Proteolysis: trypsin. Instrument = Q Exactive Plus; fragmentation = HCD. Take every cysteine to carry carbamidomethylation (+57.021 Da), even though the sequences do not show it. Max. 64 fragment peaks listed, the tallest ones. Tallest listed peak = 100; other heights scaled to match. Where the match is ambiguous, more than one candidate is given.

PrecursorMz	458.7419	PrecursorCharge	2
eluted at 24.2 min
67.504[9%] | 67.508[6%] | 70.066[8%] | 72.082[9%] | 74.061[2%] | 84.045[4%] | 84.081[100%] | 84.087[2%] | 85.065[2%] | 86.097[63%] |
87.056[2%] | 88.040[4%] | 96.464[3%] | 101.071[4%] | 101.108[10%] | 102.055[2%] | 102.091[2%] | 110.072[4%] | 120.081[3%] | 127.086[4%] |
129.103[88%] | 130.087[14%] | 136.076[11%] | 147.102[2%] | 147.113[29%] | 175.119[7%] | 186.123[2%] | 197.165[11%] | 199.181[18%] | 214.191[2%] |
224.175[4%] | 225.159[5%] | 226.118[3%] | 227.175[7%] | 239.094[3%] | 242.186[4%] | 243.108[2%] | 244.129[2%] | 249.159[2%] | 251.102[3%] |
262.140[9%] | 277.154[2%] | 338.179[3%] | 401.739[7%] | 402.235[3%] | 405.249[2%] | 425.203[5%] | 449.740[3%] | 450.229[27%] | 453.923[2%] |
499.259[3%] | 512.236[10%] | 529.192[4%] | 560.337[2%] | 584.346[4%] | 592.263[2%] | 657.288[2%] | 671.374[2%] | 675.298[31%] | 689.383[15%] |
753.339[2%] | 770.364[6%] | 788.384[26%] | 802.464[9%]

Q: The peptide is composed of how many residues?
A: Its length is 7 residues.

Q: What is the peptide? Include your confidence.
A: KLYSYDK
Confidence in the match: firm, 99%
Not ruled out: n/a

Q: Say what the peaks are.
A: 84.081 [K-NH3 immonium] | 129.103 [y1-H2O+] | 86.097 [L/I immonium] | 675.298 [y5+] | 147.113 [y1+] | 450.229 [precursor-NH3++] | 788.384 [y6+] | 130.087 [y1-NH3+] | 136.076 [Y immonium] | 512.236 [y4+] | 101.108 [a1+] | 262.140 [y2+] | 225.159 [b2-NH3+] | 425.203 [y3+] | 242.186 [b2+] | 88.040 [D immonium] | 224.175 [b2-H2O+] | 529.192 [int. YSYD] | 251.102 [int. YS] | 449.740 [precursor-H2O++] | 657.288 [y5-H2O+] | 277.154 [int. LY] | 753.339 [b6-NH3+] | 249.159 [int. LY-CO] | 244.129 [y2-H2O+] | 214.191 [a2+] | 405.249 [b3+]